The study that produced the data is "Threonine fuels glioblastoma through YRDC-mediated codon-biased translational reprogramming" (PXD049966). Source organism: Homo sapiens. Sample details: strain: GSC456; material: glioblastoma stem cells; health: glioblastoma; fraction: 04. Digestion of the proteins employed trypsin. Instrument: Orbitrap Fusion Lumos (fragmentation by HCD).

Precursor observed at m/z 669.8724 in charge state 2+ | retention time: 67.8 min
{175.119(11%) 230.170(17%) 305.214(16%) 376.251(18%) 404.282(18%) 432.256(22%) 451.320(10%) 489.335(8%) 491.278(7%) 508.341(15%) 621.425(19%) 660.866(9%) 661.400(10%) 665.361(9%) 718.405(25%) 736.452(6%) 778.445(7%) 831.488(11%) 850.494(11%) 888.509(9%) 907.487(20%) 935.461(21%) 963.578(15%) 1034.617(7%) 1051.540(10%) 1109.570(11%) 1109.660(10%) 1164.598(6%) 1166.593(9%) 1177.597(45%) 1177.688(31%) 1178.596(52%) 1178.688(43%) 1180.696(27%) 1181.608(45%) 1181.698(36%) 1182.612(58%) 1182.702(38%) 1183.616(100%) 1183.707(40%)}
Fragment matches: 175.119 [y1 +R]; 432.256 [y4 +SGL]; 935.461 [y8]; 404.282 [b1 +(tmtpro)-V]; 665.361 [b3 +TC(cam)]; 778.445 [b4 +L]; 907.487 [b5 +E]; 1051.540 [b7 +SG]; 660.866 [p-H2O++]; 305.214 [cleaved tag]
Plausible peptides: {"(tmtpro)-VTC(cam)LESGLR": 0.90}
Modified residues: a TMTpro tag on the N-terminus and carbamidomethylation on C3
Chemical formula: C50[13C]7H100N14[15N]2O18S
Backbone bonds with an ion: 6 of 8
Taxon: Homo sapiens
Measured neutral mass: 1337.730 Da
Residues the ladder does not order: T2-C3, S6-G7